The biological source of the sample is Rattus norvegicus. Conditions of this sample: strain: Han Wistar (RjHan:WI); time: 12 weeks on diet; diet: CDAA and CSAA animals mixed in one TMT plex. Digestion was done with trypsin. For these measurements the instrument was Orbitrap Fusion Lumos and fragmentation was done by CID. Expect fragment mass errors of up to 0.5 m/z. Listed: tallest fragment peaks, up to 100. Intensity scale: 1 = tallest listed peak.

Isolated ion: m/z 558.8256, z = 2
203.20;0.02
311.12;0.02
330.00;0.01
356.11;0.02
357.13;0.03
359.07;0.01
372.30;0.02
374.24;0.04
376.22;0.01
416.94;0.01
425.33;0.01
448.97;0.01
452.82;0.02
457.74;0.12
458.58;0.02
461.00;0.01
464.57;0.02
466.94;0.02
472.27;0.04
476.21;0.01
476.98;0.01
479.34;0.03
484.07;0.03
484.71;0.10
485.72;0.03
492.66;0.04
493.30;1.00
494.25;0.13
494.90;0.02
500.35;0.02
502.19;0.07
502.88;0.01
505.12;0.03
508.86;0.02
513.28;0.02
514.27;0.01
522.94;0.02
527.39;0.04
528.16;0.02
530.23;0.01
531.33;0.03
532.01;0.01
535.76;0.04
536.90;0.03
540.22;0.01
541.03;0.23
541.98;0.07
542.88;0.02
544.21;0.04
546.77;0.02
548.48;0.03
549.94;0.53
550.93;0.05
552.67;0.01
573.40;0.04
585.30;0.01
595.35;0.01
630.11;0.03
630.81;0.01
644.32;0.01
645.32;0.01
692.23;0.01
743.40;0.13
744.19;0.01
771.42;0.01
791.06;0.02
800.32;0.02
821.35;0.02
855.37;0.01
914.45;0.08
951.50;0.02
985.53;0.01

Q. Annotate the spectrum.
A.
y4: 374.24
y6: 544.21
b2: 472.27
b3: 573.40
b5: 743.40
b7: 914.45
y4-17: 357.13
y6-17: 527.39
precursor-18^2: 549.94

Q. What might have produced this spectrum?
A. (tmt)-ELTGLGNAL, 99%

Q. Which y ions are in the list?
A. y4 and y6.

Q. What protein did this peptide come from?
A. Very long-chain specific acyl-CoA dehydrogenase, mitochondrial (Acadvl, P45953), residues 483 to 491.

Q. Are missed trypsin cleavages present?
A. None were missed.

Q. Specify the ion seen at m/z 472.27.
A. The identity of the m/z 472.27 peak is b2: the first 2 residues (EL), charge 1+.